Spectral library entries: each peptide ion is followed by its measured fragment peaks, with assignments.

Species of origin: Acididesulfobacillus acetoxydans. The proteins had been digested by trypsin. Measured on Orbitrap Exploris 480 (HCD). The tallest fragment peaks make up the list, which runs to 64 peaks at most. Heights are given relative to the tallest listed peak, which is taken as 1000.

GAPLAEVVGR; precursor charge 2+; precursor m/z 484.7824
854.495 ... 42
840.492 ... 116 y(8)
823.437 ... 154
743.443 ... 274 y(7)
741.413 ... 32
739.478 ... 32
675.386 ... 48
674.384 ... 41
660.372 ... 875
630.493 ... 39
630.360 ... 791 y(6)
603.350 ... 192
559.324 ... 216 y(5)
510.287 ... 25
490.265 ... 436
490.175 ... 29
475.746 ... 58
475.244 ... 38
466.235 ... 26
450.231 ... 30
432.228 ... 25
430.282 ... 106 y(4)
420.753 ... 493 y(8)(2+)
412.219 ... 22
411.224 ... 32 int. PLAE
382.244 ... 23
375.238 ... 185
371.234 ... 31
365.146 ... 41
339.207 ... 30 b(4)
331.211 ... 54 y(3)
290.115 ... 68
286.144 ... 21
282.184 ... 48 int. APL
272.162 ... 26
262.154 ... 63
262.122 ... 24
245.129 ... 43
232.143 ... 36 y(2)
226.120 ... 59 b(3)
223.110 ... 61
221.095 ... 49
211.145 ... 194
201.126 ... 37
199.182 ... 37
193.098 ... 27
185.166 ... 23
183.150 ... 328
175.120 ... 136 y(1)
159.079 ... 30
158.094 ... 29 y(1)-NH3
157.136 ... 22
147.114 ... 25
145.062 ... 57
143.118 ... 28
136.090 ... 25
136.076 ... 1000
136.063 ... 31
129.103 ... 109
129.067 ... 27 b(2)
120.082 ... 71
117.067 ... 70
110.072 ... 37
101.072 ... 54 a(2)
P(correct): 0.99

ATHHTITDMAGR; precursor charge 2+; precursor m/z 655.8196
1091.544 ... 16
1001.489 ... 135 y(9)
866.421 ... 23
864.428 ... 170 y(8)
846.416 ... 23 y(8)-H2O
820.401 ... 17
763.374 ... 49 y(7)
650.296 ... 34 y(6)
648.816 ... 16
647.320 ... 131
646.811 ... 65 precursor-H2O(2+)
646.307 ... 23
640.321 ... 15
634.317 ... 17
624.331 ... 1000
620.298 ... 16 y(11)(2+)
616.315 ... 48
615.823 ... 81
615.321 ... 42
610.814 ... 21
594.804 ... 32
569.773 ... 80 y(10)(2+)
561.268 ... 22 y(10)-NH3(2+)
550.259 ... 13
548.260 ... 31 b(5)
503.273 ... 33
501.247 ... 44 y(9)(2+)
492.241 ... 37 y(9)-H2O(2+)
447.209 ... 18 b(4)
434.219 ... 51 y(4)
419.214 ... 42 a(4)
387.518 ... 14
381.006 ... 14
310.152 ... 61 b(3)
292.141 ... 30 b(3)-H2O
275.126 ... 40
274.131 ... 22
248.117 ... 16
175.118 ... 28 y(1)
157.108 ... 16 y(1)-H2O
129.103 ... 22
117.980 ... 12
112.087 ... 18 immonium R-NH3
110.072 ... 91 immonium H
P(correct): 0.99

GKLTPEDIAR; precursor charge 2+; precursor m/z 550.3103
981.537 ... 30
971.559 ... 374
914.499 ... 254 y(8)
897.503 ... 23
870.508 ... 43
858.473 ... 1000
838.424 ... 19
823.458 ... 18
822.440 ... 47
801.415 ... 257 y(7)
759.403 ... 434
757.408 ... 49
705.356 ... 16
700.366 ... 502 y(6)
700.209 ... 17
694.356 ... 38
660.335 ... 211
644.351 ... 22
603.314 ... 21 y(5)
552.783 ... 24
541.316 ... 61
535.751 ... 21
531.291 ... 90
524.269 ... 28
520.780 ... 28
516.292 ... 18
474.273 ... 22 y(4)
448.749 ... 22 y(8)-H2O(2+)
419.716 ... 31
412.327 ... 20
411.729 ... 27
405.719 ... 18
402.248 ... 32
400.259 ... 86 b(4)
382.248 ... 24 b(4)-H2O
372.264 ... 23 a(4)
371.231 ... 38
359.241 ... 46 y(3)
350.687 ... 41 y(6)(2+)
341.258 ... 50
323.248 ... 33
313.261 ... 32
299.209 ... 89 b(3)
281.199 ... 99 b(3)-H2O
249.160 ... 23 b(5)(2+)
242.188 ... 60
242.153 ... 25
230.115 ... 44
225.159 ... 45
224.178 ... 31
215.141 ... 17
214.193 ... 41
213.162 ... 20
197.165 ... 121
186.125 ... 156 b(2)
183.150 ... 65
175.120 ... 101 y(1)
171.150 ... 20
169.099 ... 29 b(2)-NH3
141.103 ... 18
136.077 ... 40
129.103 ... 938
110.072 ... 23
101.108 ... 52 immonium K
P(correct): 0.99